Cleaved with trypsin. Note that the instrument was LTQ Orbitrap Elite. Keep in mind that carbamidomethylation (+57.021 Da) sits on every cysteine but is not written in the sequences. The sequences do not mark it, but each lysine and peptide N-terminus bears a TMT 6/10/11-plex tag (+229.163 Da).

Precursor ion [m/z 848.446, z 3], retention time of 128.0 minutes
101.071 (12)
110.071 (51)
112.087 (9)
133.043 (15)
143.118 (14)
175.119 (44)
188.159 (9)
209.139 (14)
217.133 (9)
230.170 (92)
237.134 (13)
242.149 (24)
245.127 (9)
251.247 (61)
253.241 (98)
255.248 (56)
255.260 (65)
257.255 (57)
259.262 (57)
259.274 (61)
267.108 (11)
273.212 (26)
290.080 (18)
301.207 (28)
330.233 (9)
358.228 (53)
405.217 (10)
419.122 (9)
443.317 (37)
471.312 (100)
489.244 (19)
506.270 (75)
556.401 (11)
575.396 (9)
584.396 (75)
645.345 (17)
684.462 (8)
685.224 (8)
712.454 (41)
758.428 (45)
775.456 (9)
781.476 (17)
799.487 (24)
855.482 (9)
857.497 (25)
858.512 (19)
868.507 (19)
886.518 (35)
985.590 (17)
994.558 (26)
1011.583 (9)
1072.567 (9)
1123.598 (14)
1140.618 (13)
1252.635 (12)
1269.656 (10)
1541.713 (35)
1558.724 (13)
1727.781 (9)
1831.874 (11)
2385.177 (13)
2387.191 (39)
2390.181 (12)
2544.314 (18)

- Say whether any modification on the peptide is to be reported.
  Negative.

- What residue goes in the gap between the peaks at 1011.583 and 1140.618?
  The gap is 129.035, which matches glutamate (E), residue mass 129.043.

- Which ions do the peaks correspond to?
  101.07: Q immonium, 110.07: H immonium, 112.09: R-NH3 immonium, 133.04: C(cam) immonium, 175.12: y1, 209.14: int HV-CO, 230.17: whole tag, 237.13: int HV, 242.15: int LQ, 245.13: y2-NH3, 267.11: int EH, 273.21: a1, 290.08: int CE, 301.21: b1, 330.23: a2, 358.23: b2, 419.12: int CEE, 443.32: a3, 471.31: b3, 489.24: y4-NH3, 506.27: y4, 556.40: a4, 584.40: b4, 645.35: y5-NH3, 684.46: a5, 712.45: b5, 758.43: y6-NH3, 775.46: y6, 781.48: b6-H2O, 799.49: b6, 857.50: y7-NH3, 868.51: b7-H2O, 886.52: b7, 985.59: b8, 994.56: y8-NH3, 1011.58: y8, 1123.60: y9-NH3, 1140.62: y9, 1252.64: y10-NH3, 1541.71: y12-NH3, 1831.87: y15

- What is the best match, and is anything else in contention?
  1) AGILQSSVCEEEHVLRPFSR (99%)

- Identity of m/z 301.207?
  m/z 301.207: b1, the first residue (A), charge 1+.

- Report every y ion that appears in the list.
  y1, y4, y6, y8, y9 and y15.

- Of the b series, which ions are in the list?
  b1, b2, b3, b4, b5, b6, b7 and b8.

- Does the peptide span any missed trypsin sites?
  It has none.